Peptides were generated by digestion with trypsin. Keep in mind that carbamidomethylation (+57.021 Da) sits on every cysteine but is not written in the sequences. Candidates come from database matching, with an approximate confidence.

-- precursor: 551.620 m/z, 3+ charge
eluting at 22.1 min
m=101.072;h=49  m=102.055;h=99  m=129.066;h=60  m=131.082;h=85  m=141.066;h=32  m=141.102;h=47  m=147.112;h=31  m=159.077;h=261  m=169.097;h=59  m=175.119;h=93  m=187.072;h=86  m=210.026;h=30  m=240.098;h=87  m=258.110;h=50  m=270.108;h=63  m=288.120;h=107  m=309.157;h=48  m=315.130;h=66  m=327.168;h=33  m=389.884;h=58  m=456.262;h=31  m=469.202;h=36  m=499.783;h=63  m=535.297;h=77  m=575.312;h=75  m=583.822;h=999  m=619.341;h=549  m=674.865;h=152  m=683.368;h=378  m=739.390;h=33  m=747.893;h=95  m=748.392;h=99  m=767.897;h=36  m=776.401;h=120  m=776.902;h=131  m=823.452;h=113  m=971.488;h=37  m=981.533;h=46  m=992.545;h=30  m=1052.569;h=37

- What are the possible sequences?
  TGEQAPASAPRNVQAR (secure)

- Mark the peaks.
  * 101.072 = immonium Q
* 102.055 = immonium E
* 131.082 = a2
* 141.066 = b2-H2O
* 141.102 = int. AP-CO
* 159.077 = b2
* 169.097 = int. AP
* 175.119 = y1
* 187.072 = int. GE
* 240.098 = int. EQ-H2O
* 258.110 = int. EQ
* 270.108 = b3-H2O
* 288.120 = b3
* 315.130 = int. GEQ
* 327.168 = int. APAS
* 456.262 = y8²⁺
* 469.202 = b5-H2O
* 499.783 = y9²⁺
* 535.297 = y10²⁺
* 575.312 = y11-NH3²⁺
* 583.822 = y11²⁺
* 619.341 = y12²⁺
* 683.368 = y13²⁺
* 747.893 = y14²⁺
* 748.392 = y14²⁺+i
* 767.897 = y15-NH3²⁺
* 776.401 = y15²⁺
* 776.902 = y15²⁺+i
* 823.452 = y7-NH3
* 1052.569 = y10-NH3